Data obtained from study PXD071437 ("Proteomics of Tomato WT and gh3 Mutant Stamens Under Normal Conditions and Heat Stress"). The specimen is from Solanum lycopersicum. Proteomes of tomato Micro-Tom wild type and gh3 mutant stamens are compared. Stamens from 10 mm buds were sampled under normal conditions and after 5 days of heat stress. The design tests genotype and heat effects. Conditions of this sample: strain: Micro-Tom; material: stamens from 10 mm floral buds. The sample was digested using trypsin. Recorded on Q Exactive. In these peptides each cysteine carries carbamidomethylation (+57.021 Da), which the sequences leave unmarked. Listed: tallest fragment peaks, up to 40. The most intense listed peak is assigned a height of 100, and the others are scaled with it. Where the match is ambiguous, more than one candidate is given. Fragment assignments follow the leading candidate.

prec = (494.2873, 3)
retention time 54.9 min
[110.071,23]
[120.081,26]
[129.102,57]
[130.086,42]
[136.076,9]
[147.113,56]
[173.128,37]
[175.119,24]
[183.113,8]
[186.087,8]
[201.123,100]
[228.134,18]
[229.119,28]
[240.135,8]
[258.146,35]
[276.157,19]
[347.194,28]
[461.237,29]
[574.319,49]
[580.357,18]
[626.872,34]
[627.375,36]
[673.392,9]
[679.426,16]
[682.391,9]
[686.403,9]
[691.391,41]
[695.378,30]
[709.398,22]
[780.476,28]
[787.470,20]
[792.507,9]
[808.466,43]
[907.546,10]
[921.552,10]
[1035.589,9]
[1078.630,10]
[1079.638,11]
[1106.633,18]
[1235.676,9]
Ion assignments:
* 129.102 = y1-H2O+
* 130.086 = y1-NH3+
* 147.113 = y1+
* 186.087 = internal NA
* 201.123 = a2+
* 228.134 = internal NL
* 229.119 = b2+
* 258.146 = y2-H2O+
* 276.157 = y2+
* 347.194 = y3+
* 461.237 = y4+
* 574.319 = y5+
* 626.872 = y11++
* 627.375 = y11++ isotope
* 673.392 = y6+
* 682.391 = y12-H2O++
* 691.391 = y12++
* 695.378 = b6+
* 780.476 = a7+
* 808.466 = b7+
* 907.546 = b8+
Peptide call: VEVRPNLVLNAEK
ID confidence: confident, 99%
Modifications: none
Chemical formula: C65H113N19O20
Monoisotopic mass: 1479.8409 Da
Explained intensity: 71%
Bond coverage: 9 of 12
Protein's organism: Solanum lycopersicum
Neutral mass: 1479.840 Da